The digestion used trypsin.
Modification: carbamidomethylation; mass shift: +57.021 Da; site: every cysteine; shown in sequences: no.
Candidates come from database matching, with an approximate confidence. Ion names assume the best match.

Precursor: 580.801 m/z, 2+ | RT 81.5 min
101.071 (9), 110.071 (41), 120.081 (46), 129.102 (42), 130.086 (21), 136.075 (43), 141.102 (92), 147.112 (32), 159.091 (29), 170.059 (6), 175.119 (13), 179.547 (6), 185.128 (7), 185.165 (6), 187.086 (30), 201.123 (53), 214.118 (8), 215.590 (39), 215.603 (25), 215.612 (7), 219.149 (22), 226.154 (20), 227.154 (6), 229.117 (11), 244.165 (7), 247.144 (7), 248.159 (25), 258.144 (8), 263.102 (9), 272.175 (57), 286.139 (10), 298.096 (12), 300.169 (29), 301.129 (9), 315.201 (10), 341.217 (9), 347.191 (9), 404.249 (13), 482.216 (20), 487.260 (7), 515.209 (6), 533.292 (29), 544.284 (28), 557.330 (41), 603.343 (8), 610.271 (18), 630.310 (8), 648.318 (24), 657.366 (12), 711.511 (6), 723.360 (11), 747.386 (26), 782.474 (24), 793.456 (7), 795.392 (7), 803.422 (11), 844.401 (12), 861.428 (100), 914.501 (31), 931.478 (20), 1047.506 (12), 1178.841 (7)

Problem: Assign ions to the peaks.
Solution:
147.112,y1
248.159,y2
404.249,y4
533.292,y5
648.318,y6
747.386,y7
861.428,y8
1047.506,y9
300.169,b2
129.102,y1-H2O
130.086,y1-NH3
258.144,y5-H2O(2+)
630.310,y6-H2O
844.401,y8-NH3
272.175,a2
286.139,EGV internal
159.091,imm. W

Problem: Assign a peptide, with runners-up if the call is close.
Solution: LWNVDEGVTK
Confidence in the match: 99%

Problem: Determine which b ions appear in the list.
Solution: b2.